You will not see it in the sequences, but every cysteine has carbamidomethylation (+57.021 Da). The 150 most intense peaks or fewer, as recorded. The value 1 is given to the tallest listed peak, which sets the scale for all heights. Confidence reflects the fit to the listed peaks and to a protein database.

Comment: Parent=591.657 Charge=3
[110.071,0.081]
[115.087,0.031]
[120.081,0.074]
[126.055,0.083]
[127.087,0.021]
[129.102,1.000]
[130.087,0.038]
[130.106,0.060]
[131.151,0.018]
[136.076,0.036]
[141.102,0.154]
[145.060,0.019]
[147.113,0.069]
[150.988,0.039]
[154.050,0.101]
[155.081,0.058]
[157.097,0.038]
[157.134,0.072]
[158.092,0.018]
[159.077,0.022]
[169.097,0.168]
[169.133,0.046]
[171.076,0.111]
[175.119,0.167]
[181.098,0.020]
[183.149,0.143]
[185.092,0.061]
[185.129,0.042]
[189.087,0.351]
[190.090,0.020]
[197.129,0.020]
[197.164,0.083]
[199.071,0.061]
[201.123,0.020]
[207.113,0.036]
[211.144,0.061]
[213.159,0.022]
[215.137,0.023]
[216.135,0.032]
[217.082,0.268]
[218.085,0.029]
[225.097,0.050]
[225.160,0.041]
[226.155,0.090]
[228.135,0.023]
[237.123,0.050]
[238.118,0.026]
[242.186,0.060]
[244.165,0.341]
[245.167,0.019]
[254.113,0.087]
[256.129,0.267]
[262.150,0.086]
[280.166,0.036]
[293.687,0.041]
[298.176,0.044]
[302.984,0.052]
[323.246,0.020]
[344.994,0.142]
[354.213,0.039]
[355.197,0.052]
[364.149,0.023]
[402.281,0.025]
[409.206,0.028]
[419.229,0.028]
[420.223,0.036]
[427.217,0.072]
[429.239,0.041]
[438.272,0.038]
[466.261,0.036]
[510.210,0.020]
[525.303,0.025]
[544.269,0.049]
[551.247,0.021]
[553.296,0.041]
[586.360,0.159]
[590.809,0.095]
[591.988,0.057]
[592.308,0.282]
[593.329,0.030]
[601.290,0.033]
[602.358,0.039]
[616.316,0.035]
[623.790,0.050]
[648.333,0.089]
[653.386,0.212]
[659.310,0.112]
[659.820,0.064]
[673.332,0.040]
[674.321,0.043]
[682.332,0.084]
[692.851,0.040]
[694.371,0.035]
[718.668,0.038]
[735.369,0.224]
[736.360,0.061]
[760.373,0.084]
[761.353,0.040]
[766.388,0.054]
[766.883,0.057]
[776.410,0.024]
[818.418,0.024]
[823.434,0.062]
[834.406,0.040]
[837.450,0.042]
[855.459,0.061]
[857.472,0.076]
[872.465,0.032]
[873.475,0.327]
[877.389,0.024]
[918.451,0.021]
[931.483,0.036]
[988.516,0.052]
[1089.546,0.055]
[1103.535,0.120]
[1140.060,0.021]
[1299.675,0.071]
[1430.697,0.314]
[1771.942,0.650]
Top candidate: KLVNSKDGPVSFEQPK (confidence 99%)
PTMs: none
Explained intensity: 29%
Bond coverage: 9 of 15
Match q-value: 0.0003
From protein: Ribulose bisphosphate carboxylase/oxygenase activase, chloroplastic (LOC100836073, I1IJ15)
Species: Brachypodium distachyon
Observed mass: 1771.949 Da
Order taken from the database: K1-L2, V3-S5, P9-V10, F12-Q14
Ions assigned: 147.113 y1, 244.165 y2, 648.333 y5, 735.369 y6, 931.483 y8, 988.516 y9, 1103.535 y10, 616.316 y11(2+), 766.388 y14(2+), 242.186 b2, 129.102 y1-H2O, 130.087 y1-NH3, 226.155 y2-H2O, 354.213 y3-H2O, 355.197 y3-NH3, 409.206 y7-NH3(2+), 225.160 b2-NH3, 323.246 b3-H2O, 438.272 b4-NH3, 525.303 b5-NH3, 653.386 b6-NH3, 692.851 b13-NH3(2+), 120.081 Imm-F, 130.106 y1-H2O isotope, 245.167 y2 isotope, 766.883 y14(2+) isotope

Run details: Derived from Brachypodium distachyon. The sample: material: leaf; health: healthy; extract: co-immunoprecipitation eluate, in-gel trypsin digest. The digesting enzyme was trypsin. Instrument of acquisition: Q Exactive HF. Where isotope peaks gave a fragment's charge, it was converted to its singly charged m/z.